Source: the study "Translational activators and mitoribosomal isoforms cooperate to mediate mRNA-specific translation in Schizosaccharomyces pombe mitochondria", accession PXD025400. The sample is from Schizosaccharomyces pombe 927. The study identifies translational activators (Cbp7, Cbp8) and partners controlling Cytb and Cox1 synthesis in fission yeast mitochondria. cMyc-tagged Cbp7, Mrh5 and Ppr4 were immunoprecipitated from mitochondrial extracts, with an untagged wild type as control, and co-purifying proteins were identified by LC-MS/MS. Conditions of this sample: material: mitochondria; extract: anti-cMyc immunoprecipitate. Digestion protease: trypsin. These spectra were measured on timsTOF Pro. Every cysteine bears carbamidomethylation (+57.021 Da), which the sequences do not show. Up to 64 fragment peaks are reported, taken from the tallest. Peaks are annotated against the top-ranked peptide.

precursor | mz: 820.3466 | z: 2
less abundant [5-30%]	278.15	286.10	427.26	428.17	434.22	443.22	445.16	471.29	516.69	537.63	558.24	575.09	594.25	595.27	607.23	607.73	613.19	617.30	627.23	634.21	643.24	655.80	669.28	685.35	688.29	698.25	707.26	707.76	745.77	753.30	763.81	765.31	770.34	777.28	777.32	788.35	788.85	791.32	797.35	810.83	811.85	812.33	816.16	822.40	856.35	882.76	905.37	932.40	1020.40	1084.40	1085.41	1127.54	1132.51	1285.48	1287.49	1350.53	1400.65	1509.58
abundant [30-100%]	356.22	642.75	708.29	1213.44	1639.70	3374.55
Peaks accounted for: [(356.22, "b3"), (427.26, "b4"), (428.17, "y6++"), (434.22, "y3"), (445.16, "int(EAED)"), (594.25, "y4"), (607.23, "y9++"), (642.75, "y10++"), (698.25, "y11-H2O++"), (707.26, "y11++"), (707.76, "y11++ 13C"), (708.29, "y5"), (763.81, "y12++"), (788.35, "precursor-CH4SO++"), (788.85, "precursor-CH4SO++ 13C"), (905.37, "y7-CH4SO"), (932.40, "b8"), (1020.40, "y8-CH4SO"), (1084.40, "y8"), (1213.44, "y9"), (1509.58, "y12-NH3"), (1639.70, "precursor")]
Rank 1: LIEAEDNM[+15.9949]NCQMR (confidence 99%)
Modified residues: oxidation on M8 | Monoisotopic mass: 1638.6800 Da | Error: -0.8 ppm | Intensity explained: 46% | Protein: Small nuclear ribonucleoprotein Sm D3 (smd3, Q9UUC6) | Organism: Schizosaccharomyces pombe | Observed mass: 1638.679 Da | Order not shown by the fragments: D6-N7, Q11-R13